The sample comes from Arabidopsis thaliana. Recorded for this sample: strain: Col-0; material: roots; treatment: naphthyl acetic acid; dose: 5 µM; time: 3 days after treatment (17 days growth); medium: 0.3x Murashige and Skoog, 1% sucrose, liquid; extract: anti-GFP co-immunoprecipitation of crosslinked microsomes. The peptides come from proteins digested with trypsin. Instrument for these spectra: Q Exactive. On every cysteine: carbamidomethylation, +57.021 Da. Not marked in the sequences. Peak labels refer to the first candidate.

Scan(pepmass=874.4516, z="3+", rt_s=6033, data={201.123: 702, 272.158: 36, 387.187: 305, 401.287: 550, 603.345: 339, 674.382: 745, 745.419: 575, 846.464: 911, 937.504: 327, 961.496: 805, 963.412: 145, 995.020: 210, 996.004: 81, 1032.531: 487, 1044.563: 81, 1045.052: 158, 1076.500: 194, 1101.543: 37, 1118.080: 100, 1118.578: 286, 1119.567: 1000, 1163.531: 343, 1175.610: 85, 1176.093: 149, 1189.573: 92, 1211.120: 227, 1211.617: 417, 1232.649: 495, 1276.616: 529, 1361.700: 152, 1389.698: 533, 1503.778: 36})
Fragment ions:
1119.57 y11
846.46 y8
961.50 y9
674.38 y6
201.12 b2
745.42 y7
401.29 y3
1389.70 b13
1276.62 b12
1232.65 y12
1032.53 y10
1211.62 y23++ isotope
1163.53 b11
603.35 y5
937.50 y18++
387.19 b4
1211.12 y23++
995.02 y19++
1361.70 a13
1118.08 y21++
1101.54 y11-H2O
272.16 b3
Rank 1: SIADFVDSGRDLILSADTAASDLIR 99%
Chemical formula: C112H185N31O41 | Theoretical neutral mass: 2620.3344 Da | Precursor mass error: -0.6 ppm | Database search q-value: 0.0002 | Residues the ladder does not order: S1-I2, F5-V6, S8-D11, S21-D22, L23-R25